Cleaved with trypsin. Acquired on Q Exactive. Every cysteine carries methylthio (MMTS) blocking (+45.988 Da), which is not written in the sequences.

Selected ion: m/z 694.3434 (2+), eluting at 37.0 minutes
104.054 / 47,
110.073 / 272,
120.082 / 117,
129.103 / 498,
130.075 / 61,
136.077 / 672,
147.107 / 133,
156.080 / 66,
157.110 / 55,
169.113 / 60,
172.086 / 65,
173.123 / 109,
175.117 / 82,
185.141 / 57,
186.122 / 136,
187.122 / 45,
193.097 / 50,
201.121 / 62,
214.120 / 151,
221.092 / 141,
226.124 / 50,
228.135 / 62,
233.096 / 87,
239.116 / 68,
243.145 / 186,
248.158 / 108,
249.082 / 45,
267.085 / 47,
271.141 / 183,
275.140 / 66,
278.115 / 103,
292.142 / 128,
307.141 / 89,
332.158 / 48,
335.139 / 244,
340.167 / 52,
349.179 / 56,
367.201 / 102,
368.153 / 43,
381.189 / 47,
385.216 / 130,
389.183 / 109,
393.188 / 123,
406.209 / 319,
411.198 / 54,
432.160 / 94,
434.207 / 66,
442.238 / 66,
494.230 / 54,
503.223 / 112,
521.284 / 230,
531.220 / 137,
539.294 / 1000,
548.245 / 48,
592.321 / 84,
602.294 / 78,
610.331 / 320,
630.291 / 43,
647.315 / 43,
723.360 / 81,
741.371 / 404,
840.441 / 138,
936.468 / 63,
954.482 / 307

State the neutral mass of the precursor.
Evaluating 2 × (m/z − 1.00728) gives 1386.672 Da.

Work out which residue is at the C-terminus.
Residue: lysine (K).

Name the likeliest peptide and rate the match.
YGGGVNVMAPGHTK
Est. probability: 99%
Other candidates: none

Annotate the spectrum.
- y2, 248.158
- y3, 385.216
- y4, 442.238
- y5, 539.294
- y6, 610.331
- y7, 741.371
- y8, 840.441
- y9, 954.482
- b2, 221.092
- b3, 278.115
- b4, 335.139
- b5, 434.207
- b6, 548.245
- b7, 647.315
- y1-H2O, 129.103
- y5-H2O, 521.284
- y6-H2O, 592.321
- y7-H2O, 723.360
- y9-H2O, 936.468
- b6-NH3, 531.220
- b7-NH3, 630.291
- a2, 193.097
- a4, 307.141
- a5, 406.209
- internal VN, 214.120
- internal HT, 239.116
- internal GVN, 271.141
- internal PGH, 292.142
- internal PGHT, 393.188
- imm M, 104.054
- imm H, 110.073
- imm Y, 136.077

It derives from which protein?
Uncharacterized protein (KY290_008535, A0ABQ7W8N5), residues 156 to 169 (other genes whose proteins hold it: 2).

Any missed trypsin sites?
Missed cleavages: none.

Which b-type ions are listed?
b2, b3, b4, b5, b6 and b7.